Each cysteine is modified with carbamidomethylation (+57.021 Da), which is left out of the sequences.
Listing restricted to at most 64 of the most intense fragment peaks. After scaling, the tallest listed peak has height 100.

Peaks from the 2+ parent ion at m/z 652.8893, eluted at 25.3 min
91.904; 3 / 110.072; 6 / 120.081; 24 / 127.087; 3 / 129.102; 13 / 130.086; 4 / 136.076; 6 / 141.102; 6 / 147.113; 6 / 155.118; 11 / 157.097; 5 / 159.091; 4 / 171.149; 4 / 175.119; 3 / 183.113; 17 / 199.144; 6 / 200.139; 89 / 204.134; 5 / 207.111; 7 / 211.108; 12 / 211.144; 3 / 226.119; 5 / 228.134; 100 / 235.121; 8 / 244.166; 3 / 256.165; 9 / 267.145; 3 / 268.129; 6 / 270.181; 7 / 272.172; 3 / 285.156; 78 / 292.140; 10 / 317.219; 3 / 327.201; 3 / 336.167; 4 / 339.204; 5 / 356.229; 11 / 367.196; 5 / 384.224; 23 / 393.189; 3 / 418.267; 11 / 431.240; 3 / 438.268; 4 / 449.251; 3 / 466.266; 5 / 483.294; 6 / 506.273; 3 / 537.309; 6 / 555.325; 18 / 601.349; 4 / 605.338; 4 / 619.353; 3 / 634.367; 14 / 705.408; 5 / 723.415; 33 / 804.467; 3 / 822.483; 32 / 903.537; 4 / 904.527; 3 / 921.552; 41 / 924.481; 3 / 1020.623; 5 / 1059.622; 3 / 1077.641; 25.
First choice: unknown
Neutral mass: 1303.764 Da

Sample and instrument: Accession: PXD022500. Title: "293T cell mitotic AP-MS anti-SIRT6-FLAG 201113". Biological source: Homo sapiens. enzyme=trypsin. The measurements used Q Exactive HF as the mass spectrometer and HCD for fragmentation.